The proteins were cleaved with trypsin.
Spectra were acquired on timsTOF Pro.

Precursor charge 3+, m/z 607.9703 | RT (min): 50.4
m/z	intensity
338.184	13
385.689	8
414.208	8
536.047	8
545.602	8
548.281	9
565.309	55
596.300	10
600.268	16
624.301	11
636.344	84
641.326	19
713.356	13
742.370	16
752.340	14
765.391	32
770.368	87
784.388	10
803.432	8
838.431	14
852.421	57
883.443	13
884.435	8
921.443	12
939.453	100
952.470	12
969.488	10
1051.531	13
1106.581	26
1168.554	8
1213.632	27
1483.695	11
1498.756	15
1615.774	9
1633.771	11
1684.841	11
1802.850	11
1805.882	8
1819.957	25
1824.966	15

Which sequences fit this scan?
AVDQLNELSSEANLYR 0.99

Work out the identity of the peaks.
338.184: y_2, 548.281: y_4-NH3, 565.309: y_4, 624.301: b_6-NH3, 636.344: y_5, 641.326: b_6, 742.370: a_7, 765.391: y_6, 770.368: b_7, 852.421: y_7, 921.443: y_8-H2O, 939.453: y_8, 952.470: b_9-H2O, 1168.554: b_11-H2O, 1633.771: y_14-H2O

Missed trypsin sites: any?
Count: 0.

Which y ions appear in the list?
y2, y4, y5, y6, y7 and y8.